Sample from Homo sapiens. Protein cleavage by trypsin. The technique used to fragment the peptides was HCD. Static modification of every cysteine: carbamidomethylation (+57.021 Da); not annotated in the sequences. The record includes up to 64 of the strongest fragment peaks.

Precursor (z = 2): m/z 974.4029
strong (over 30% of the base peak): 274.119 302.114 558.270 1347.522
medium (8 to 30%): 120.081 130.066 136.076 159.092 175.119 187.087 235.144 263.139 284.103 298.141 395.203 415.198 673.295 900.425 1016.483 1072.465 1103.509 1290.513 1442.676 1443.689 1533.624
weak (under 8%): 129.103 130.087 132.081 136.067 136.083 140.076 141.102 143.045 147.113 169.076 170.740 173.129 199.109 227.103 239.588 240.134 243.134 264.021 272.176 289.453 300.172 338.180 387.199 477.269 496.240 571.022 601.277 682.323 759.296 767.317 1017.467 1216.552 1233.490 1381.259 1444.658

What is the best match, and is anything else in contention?
DWLWGGCGDN[Deamidated]IDYGYR, 0.99

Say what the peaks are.
136.076 [Imm-Y], 159.092 [Imm-W], 175.119 [y1], 272.176 [internal WL-CO], 274.119 [a2], 284.103 [b2-H2O], 300.172 [internal WL], 302.114 [b2], 338.180 [y2], 387.199 [a3], 395.203 [y3], 415.198 [b3], 558.270 [y4], 601.277 [b4], 673.295 [y5], 767.317 [y13^2+], 1233.490 [y10], 1290.513 [y11], 1347.522 [y12], 1533.624 [y13]